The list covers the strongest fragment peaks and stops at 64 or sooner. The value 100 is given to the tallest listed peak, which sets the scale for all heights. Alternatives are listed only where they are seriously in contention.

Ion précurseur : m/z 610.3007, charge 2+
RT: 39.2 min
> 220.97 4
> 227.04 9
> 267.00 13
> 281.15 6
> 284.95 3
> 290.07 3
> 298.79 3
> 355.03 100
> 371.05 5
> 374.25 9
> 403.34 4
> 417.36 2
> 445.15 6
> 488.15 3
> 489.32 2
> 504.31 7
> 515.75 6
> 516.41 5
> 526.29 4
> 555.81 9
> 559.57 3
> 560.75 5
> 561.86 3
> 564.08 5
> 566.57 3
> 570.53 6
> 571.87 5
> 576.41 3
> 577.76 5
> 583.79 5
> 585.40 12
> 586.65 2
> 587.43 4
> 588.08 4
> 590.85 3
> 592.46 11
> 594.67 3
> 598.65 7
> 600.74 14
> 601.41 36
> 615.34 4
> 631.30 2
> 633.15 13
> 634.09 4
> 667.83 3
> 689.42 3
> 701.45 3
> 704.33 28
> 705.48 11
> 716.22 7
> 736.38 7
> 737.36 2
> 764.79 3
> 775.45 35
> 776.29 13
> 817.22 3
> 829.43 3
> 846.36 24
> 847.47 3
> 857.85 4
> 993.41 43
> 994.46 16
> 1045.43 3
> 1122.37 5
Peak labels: 290.07 y(2) +DR; 403.34 y(3) +L; 504.31 y(4) +T; 633.15 y(5) +E; 704.33 y(6) +A; 775.45 y(7) +A; 846.36 y(8) +A; 993.41 y(9) +F; 1122.37 y(10) +E; 227.04 b(2) +PE; 374.25 b(3) +F; 445.15 b(4) +A; 716.22 b(7) +AAE; 817.22 b(8) +T; 1045.43 b(10) +LD; 615.34 y(5)-H2O; 829.43 y(8)-NH3; 601.41 p-H2O²⁺; 634.09 y(5) 13C; 705.48 y(6) 13C; 776.29 y(7) 13C; 847.47 y(8) 13C; 994.46 y(9) 13C
Interpretation: PEFAAAETLDR, probability 0.99
Elemental formula: C53H82N14O19; Calculated monoisotopic mass: 1218.5881 Da; Mass error: -1.0 ppm; Intensity explained: 49%; Cleavages seen: 10 of 10; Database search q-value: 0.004; Precursor neutral mass: 1218.587 Da; Cleavage: one end was not made by the enzyme; Order not shown by the fragments: none

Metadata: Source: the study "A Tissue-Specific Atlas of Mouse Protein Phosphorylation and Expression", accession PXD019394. Taxonomy: Mus musculus. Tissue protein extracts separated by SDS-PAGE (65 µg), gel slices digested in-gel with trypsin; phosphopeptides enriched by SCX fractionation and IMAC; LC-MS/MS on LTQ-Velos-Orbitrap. Sample conditions: run type: fraction series; material: testis; extract: phosphopeptides, SCX-IMAC enrichment; fraction: 6. Proteolysis: trypsin. Fragmented using CID. MS2 resolution: low (0.5 m/z tolerance).